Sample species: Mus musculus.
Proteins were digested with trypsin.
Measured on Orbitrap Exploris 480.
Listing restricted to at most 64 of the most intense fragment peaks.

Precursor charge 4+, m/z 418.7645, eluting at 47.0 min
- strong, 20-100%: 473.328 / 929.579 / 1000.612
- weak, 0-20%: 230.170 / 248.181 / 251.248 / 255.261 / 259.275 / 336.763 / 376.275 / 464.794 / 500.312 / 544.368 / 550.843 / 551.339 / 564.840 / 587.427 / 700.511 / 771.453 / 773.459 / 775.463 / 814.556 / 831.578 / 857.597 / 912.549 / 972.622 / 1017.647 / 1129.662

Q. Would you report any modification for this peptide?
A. Yes. To report: a TMT 6/10/11-plex tag on the N-terminus, a TMT 6/10/11-plex tag on K1 and a TMT 6/10/11-plex tag on K9.

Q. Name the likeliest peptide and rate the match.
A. {"[TMT6plex]-K[TMT6plex]LNDAQAPK[TMT6plex]": "99%"}

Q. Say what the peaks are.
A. 929.579 b4, 473.328 y2, 1000.612 b5, 376.275 y1, 814.556 b3, 230.170 tag ion, 972.622 a5, 587.427 b1, 700.511 b2, 564.840 b6(2+), 912.549 b4-NH3, 544.368 y3

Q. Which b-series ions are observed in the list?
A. b1, b2, b3, b4, b5 and b6.

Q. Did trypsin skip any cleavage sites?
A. The sequence shows 1: after K1.